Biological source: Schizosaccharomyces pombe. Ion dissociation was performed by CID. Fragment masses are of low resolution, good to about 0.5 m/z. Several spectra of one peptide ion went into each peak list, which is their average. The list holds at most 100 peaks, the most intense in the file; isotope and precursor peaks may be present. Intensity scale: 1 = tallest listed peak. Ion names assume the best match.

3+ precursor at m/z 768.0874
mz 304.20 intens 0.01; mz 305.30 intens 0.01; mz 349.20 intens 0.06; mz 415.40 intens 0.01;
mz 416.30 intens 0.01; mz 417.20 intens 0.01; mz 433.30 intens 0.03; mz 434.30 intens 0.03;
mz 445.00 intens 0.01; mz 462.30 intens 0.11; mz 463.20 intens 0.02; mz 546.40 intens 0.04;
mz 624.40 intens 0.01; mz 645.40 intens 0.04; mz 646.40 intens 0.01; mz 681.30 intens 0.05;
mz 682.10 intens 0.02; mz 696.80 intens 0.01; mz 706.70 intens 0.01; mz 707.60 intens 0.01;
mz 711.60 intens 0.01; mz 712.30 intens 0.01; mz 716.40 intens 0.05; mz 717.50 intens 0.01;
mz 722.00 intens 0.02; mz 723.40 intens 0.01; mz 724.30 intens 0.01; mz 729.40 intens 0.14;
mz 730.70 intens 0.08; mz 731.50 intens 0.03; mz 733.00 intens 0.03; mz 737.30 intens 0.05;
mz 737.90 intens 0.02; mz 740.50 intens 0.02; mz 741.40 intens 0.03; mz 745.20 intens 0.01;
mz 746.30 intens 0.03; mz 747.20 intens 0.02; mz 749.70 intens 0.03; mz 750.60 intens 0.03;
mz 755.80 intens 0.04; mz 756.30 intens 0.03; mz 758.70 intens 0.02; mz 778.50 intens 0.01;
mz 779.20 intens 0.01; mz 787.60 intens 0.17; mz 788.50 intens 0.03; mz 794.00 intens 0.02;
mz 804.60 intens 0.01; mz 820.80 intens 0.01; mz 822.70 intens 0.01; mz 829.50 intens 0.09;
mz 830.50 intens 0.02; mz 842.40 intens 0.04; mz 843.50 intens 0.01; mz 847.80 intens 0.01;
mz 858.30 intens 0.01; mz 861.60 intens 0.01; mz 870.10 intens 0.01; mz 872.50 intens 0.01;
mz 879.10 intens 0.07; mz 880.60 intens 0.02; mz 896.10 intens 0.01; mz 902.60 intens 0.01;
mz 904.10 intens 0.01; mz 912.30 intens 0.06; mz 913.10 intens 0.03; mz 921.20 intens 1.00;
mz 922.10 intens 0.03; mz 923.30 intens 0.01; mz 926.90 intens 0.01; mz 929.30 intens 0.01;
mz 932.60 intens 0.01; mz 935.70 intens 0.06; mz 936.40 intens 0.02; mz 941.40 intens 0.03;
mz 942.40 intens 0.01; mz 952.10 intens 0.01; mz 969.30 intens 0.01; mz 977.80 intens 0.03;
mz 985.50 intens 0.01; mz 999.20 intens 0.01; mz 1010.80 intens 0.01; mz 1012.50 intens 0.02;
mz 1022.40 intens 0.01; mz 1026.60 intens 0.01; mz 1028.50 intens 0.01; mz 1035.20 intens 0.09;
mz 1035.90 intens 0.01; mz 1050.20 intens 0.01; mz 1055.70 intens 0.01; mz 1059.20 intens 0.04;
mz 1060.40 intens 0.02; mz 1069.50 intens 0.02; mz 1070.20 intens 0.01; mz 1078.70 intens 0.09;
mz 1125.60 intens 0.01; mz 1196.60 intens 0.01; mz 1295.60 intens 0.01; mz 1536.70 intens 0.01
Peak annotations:
y4+	433.30
y5+ +L	546.40
y6+ +V	645.40
y7+ +A	716.40
y8+ +L	829.50
y13++	681.30
y15++ +LV	787.60
y18++ +PGL	921.20
y19++ +I	977.80
y20++ +Y	1059.20
b3+ +GQY	349.20
b4+ +I	462.30
b7+ +PGL	729.40
b8+ +L	842.40
b14++	737.30
b17++ +LAV	879.10
b18++ +L	935.70
b20++ +QA	1035.20
b21++ +S	1078.70
b4+ M+1	463.20
y6+ M+1	646.40
y7+ M+1	717.50
y8+ M+1	830.50
b8+ M+1	843.50
Likeliest peptide: GQYIPGLLVNGM[+15.9949]DVLAVLQASK
Probability: 99%
Chemical formula: C103H172N26O31S; Monoisotopic mass: 2301.2403 Da; Matched intensity: 65%; Cleavages seen: 13 of 21; Protein's organism: Schizosaccharomyces pombe; Residues the ladder does not order: G1-Q2, P5-L7, N10-V14, Q19-A20